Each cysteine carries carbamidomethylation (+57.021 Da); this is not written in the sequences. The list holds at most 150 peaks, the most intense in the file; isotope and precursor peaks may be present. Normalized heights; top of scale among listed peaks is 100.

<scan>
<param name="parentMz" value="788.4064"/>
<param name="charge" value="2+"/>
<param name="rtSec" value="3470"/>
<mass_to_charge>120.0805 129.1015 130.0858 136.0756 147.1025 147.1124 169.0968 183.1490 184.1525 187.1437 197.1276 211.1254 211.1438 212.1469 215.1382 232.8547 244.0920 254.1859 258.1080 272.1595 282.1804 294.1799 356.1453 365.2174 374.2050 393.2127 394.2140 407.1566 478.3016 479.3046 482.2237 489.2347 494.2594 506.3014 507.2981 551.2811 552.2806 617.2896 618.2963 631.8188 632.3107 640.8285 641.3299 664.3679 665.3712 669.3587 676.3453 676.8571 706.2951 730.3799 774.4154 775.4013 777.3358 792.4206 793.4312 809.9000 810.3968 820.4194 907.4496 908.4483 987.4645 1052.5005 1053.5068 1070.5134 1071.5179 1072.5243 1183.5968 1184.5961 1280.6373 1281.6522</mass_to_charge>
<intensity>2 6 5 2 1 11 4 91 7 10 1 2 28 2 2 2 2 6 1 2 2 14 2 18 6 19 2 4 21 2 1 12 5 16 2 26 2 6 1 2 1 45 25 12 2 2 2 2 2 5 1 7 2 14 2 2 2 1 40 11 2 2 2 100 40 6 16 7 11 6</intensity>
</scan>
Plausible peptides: {"(pyro)-QLAPIYDQLGEAFK": "firm"}
Monoisotopic mass: 1574.7981 Da
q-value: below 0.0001
Protein: Protein disulfide-isomerase (NEZAVI_LOCUS9495, A0A9P0HDX3)
Residues the ladder does not order: Q1-L2
Peak labels:
mz,ion
120.0805,imm F
129.1015,y1-18
130.0858,y1-17
136.0756,imm Y
147.1124,y1
169.0968,internal-AP
183.1490,internal-PI-28
184.1525,internal-PI-28 isotope
197.1276,a2
211.1438,internal-PI
212.1469,internal-PI isotope
244.0920,internal-DQ
258.1080,internal-GEA
282.1804,internal-LAP
294.1799,y2
365.2174,y3
374.2050,internal-PIY
393.2127,b4
394.2140,b4 isotope
407.1566,internal-YDQ
478.3016,a5
479.3046,a5 isotope
489.2347,internal-PIYD
494.2594,y4
506.3014,b5
551.2811,y5
552.2806,y5 isotope
617.2896,internal-PIYDQ
618.2963,internal-PIYDQ isotope
631.8188,y11-18^2
632.3107,y11-17^2
640.8285,y11^2
641.3299,y11^2 isotope
664.3679,y6
665.3712,y6 isotope
669.3587,b6
676.3453,y12^2
730.3799,internal-PIYDQL
774.4154,y7-18
775.4013,y7-17
792.4206,y7
793.4312,y7 isotope
907.4496,y8
908.4483,y8 isotope
1052.5005,y9-18
1053.5068,y9-18 isotope
1070.5134,y9
1071.5179,y9 isotope
1072.5243,y9 2nd isotope
1183.5968,y10
1184.5961,y10 isotope
1280.6373,y11

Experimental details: Species sampled: Nezara viridula. Conditions of this sample: material: salivary glands; sex and stage: mature female; extract: soluble protein extract, trypsin digest. The peptides result from digestion with trypsin. Instrument: Q Exactive Plus.